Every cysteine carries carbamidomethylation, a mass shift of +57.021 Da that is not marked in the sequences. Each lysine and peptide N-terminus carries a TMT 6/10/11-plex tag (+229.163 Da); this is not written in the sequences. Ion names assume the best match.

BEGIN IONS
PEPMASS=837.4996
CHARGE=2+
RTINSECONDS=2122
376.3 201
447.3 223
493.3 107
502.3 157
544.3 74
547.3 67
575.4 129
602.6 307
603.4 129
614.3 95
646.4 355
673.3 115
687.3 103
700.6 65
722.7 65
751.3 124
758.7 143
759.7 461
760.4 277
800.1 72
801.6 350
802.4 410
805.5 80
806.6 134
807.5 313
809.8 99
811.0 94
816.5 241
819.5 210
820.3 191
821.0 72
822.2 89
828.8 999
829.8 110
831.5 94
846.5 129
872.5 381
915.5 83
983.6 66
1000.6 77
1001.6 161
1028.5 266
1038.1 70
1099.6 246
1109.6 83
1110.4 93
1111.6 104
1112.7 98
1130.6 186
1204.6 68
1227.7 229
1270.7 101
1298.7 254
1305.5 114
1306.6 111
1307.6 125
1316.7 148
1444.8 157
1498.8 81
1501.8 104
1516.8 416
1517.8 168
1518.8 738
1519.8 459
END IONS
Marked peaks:
ion	m/z
y1	376.3
y2	447.3
b3	544.3
y3	575.4
b9 2+	614.3
y4	646.4
b4	673.3
y5	759.7
b5	802.4
prec-H2O 2+	828.8
y6	872.5
b6	915.5
y7-H2O	983.6
a7	1000.6
y7	1001.6
b7	1028.5
b8	1099.6
y8	1130.6
b9	1227.7
a10	1270.7
b10	1298.7
Putative IDs:
1. ASREEILAQAK | 0.99
Backbone bonds with an ion: 8 of 10
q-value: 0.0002
Protein match: Myosin-9 (MYH9, P35579)
Residues: 1659-1669
Neutral mass: 1672.985 Da
Residues whose order the peaks leave open: A1-R3

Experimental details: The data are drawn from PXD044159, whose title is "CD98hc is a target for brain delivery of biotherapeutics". The sample material stems from Homo sapiens. Cleaved with trypsin. MS2 spectra: CID, acquired on Orbitrap Fusion. The fragment scans are low resolution (about ±0.5 m/z).